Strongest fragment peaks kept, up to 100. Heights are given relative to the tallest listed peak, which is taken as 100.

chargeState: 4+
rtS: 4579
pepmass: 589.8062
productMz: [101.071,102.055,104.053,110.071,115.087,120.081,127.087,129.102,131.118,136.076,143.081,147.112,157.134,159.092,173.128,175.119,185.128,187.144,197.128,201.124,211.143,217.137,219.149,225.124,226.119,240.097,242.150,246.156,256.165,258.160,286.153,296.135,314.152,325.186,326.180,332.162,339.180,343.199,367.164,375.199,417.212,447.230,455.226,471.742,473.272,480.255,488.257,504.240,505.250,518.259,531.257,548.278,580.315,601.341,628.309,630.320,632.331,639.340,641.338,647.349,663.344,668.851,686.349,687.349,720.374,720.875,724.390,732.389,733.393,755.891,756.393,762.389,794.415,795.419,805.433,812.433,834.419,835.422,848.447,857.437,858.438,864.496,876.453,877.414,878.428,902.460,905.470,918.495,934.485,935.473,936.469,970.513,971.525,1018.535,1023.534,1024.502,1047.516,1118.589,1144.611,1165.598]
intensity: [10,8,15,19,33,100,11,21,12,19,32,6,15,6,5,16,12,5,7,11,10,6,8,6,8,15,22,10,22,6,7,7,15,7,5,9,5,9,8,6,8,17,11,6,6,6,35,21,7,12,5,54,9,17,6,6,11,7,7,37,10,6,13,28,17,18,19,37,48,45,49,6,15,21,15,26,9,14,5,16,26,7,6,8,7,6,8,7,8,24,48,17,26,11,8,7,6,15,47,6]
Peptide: [Gln->pyro-Glu]-QLTIHRPLNYIDYNKEEAR
Estimated probability: 90%
Competing matches: n/a
Mass error: -0.6 ppm | Backbone bonds with an ion: 7 of 18 | Residues the ladder does not order: Q1-L2, T3-D12, Y13-N14
Interpreted peaks: y(1) at 175.119, y(2) at 246.156, y(3) at 375.199, y(4) at 504.240, y(5) at 632.331, y(7)++ at 455.226, b(2) at 225.124, b(12)++ at 724.390, b(7)-NH3 at 812.433, b(17)-NH3++ at 1047.516, a(2) at 197.128, imm. Q at 101.071, imm. E at 102.055, imm. H at 110.071, imm. Y at 136.076
Probably mixed in: KTQLVGDDLFVTNSAR, 3+, precursor 588.65. Ions: y(4) at 447.230, y(5) at 548.278, y(6) at 647.349, y(7) at 794.415, b(8) at 857.437

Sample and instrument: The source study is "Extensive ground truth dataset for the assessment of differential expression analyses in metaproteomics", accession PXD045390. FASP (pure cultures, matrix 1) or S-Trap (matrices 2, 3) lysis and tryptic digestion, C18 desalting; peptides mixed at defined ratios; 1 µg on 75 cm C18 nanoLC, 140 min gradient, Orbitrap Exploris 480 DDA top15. Protein digestion was performed with trypsin. MS instrument: Orbitrap Exploris 480 | fragmentation: HCD.